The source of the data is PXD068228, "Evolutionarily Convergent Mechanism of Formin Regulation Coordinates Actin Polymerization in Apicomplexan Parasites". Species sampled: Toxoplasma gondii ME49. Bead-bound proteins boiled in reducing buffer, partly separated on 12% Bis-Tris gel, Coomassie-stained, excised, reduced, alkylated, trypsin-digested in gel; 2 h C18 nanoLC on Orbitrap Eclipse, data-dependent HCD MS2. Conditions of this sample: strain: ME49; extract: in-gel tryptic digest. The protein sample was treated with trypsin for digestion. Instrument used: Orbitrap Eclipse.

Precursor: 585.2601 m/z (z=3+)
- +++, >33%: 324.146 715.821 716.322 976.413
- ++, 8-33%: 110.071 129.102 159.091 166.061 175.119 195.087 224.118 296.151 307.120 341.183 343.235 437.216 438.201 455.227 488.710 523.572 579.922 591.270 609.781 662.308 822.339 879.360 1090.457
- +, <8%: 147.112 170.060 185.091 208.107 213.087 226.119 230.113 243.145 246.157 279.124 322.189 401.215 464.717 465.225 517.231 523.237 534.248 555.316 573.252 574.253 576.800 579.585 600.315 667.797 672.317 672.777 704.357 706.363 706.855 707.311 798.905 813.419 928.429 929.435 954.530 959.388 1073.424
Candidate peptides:
  WHPDKNPGC[+57.0215]AGC[+57.0215]QAR | 0.99
Precursor mass error: +0.7 ppm | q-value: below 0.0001 | Protein match: DnaJ domain-containing protein (TGME49_232050, A0A125YZM0) | Residues: 229-243 | Protein's organism: Toxoplasma gondii | Order not shown by the fragments: P3-D4, C12-Q13
Explained peaks: imm(H) (110.071), imm(W) (159.091), y(1) (175.119), int(PD-CO) (185.091), int(PD) (213.087), int(KN) (243.145), y(2) (246.157), a(2) (296.151), b(2) (324.146), int(PDK) (341.183), int(PDKN) (455.227), y(9)++ (488.710), y(14)+++ (523.237), y(14)+++ isotope (523.572), y(4) (534.248), b(10)-H2O++ (573.252), precursor-NH3+++ (579.585), y(5) (591.270), y(11)++ (609.781), y(6) (662.308), y(13)-NH3++ (707.311), y(13)++ (715.821), y(13)++ isotope (716.322), y(7) (822.339), y(8) (879.360), y(9)-NH3 (959.388), y(9) (976.413), y(10)-NH3 (1073.424), y(10) (1090.457)